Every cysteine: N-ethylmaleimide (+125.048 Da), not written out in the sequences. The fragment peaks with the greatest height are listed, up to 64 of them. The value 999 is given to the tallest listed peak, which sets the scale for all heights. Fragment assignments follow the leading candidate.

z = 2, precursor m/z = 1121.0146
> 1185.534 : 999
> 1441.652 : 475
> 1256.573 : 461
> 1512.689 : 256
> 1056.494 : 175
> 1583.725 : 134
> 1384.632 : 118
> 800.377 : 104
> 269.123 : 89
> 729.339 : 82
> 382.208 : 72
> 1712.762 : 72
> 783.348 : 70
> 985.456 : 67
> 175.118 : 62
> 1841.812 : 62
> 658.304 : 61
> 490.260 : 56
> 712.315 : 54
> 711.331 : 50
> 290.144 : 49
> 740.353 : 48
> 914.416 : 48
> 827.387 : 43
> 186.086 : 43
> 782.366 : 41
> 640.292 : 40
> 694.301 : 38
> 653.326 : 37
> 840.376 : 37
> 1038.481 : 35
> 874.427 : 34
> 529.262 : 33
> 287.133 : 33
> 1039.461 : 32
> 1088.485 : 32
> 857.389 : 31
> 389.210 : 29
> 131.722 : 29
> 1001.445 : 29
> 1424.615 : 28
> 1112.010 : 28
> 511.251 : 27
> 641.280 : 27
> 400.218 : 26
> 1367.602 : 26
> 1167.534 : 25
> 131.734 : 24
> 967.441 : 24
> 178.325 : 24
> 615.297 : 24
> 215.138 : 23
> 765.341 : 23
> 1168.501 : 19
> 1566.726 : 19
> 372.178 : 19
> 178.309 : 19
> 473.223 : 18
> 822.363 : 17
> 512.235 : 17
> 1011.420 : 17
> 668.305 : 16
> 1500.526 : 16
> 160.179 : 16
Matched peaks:
  175.12 y1 +R
  290.14 y2 +D
  389.21 y3 +V
  490.26 y4 +T
  653.33 y5 +Y
  740.35 y6 +S
  827.39 y7 +S
  914.42 y8 +S
  1001.45 y9 +S
  1088.49 y10 +S
  1185.53 y11 +P
  1256.57 y12 +A
  1384.63 y13 +Q
  1441.65 y14 +G
  1512.69 y15 +A
  1583.73 y16 +A
  1712.76 y17 +E
  1841.81 y18 +E
  186.09 b2 +NA
  287.13 b3 +T
  400.22 b4 +L
  529.26 b5 +E
  658.30 b6 +E
  729.34 b7 +A
  800.38 b8 +A
  857.39 b9 +G
  985.46 b10 +Q
  1056.49 b11 +A
  1167.53 y11-18
  1168.50 y11-17
  1367.60 y13-17
  1424.62 y14-17
  269.12 b3-18
  382.21 b4-18
  511.25 b5-18
  512.24 b5-17
  640.29 b6-18
  641.28 b6-17
  711.33 b7-18
  712.32 b7-17
  782.37 b8-18
  783.35 b8-17
  840.38 b9-17
  967.44 b10-18
  1038.48 b11-18
  1039.46 b11-17
  1112.01 parent-18(2+)
  215.14 int(TL)
  372.18 int(LEE)
  473.22 int(TLEE)
Suggested sequence: NATLEEAAGQAPSSSSSYTVDR
Match probability: 0.99
Close rivals: none
PTMs: none | Chemical formula: C91H145N27O39 | Precursor error: -2.1 ppm | Intensity explained: 93% | Bond coverage: 20 of 21 | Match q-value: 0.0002 | Protein: BY PROTMAP: gi|342319919|gb|EGU11864.1| Pre-mRNA-processing ATP-dependent RNA helicase PRP5 [Rhodotorula glutinis ATCC 204091] (FGENESH: predicted gene_2.226, A0A0K3CDE0) | Location: 1436-1457 | Species: Rhodotorula toruloides | Peptide ends: one end was not made by the enzyme

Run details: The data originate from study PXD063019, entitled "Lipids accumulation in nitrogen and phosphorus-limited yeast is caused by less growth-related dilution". The study covers Yarrowia lipolytica and Rhodotorula toruloides. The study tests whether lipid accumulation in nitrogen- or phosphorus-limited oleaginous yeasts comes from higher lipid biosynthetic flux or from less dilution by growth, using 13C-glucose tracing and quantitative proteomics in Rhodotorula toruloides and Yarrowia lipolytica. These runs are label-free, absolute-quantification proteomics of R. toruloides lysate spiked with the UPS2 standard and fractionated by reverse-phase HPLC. The sample: strain: IFO0880; material: cells; method: label-free data-dependent acquisition, Orbitrap Fusion Lumos. Digestion: trypsin. Ion dissociation was performed by HCD.